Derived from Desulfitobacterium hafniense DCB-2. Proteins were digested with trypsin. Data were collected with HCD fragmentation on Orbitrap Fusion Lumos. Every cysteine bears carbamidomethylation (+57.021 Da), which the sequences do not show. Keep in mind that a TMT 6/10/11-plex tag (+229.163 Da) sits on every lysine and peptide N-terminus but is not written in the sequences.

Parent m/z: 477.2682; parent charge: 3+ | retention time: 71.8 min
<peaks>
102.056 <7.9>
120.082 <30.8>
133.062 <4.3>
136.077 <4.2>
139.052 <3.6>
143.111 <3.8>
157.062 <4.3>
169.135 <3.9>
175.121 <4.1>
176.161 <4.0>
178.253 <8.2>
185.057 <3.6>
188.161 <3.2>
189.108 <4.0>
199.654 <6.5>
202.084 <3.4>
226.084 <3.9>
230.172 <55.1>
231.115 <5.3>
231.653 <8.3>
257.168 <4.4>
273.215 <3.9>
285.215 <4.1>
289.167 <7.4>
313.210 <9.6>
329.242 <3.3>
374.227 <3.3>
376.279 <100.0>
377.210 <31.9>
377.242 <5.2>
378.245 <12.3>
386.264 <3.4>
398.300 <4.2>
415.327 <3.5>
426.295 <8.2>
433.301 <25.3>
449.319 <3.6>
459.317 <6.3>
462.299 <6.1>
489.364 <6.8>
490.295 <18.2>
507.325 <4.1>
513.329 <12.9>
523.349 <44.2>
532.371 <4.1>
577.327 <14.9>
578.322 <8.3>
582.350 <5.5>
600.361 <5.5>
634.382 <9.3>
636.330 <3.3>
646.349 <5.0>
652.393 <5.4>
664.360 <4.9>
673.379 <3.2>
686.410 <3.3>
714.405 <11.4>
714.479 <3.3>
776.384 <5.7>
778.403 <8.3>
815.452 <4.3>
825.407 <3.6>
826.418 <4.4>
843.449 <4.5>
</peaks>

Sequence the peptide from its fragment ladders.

The precursor is at m/z 477.2682, its charge is 3+, and its neutral mass is 1428.783 Da.

y fragments, read from the C-terminus, starting with one water and one proton (19.018):
y1 376.279: +357.261 = K(+229.16)
y2 523.349: +147.070 = F
y3 652.393: +129.044 = E
What remains between the final y ion and the whole peptide (MH+)? 777.40 = an unread stretch

Take a proton (1.007) as the start and read the b series from the N-terminus:
b1 377.210: +376.203 = M(+15.99) with the terminal +229.16
b2 490.295: +113.085 = L/I
b3 577.327: +87.032 = S
b4 664.360: +87.033 = S
b5 778.403: +114.043 = N
Whole peptide (MH+, less water) minus the last b ion: 633.38 = an unread stretch

M[Oxidation]ISSNEFK, calculated mass 1428.769 Da, is the peptide that was matched. Telling L from I takes more than these masses.

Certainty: very strong, 99%
Peak identities:
- 376.279: y1
- 230.172: intact tag
- 523.349: y2
- 377.210: b1
- 120.082: imm F
- 490.295: b2
- 577.327: b3
- 513.329: b3-64
- 714.405: b5-64
- 634.382: y3-18
- 778.403: b5
- 426.295: b2-64
- 102.056: imm E
- 462.299: a2
- 600.361: b4-64
- 652.393: y3
- 646.349: b4-18
- 664.360: b4
- 843.449: b6-64
- 202.084: internal SN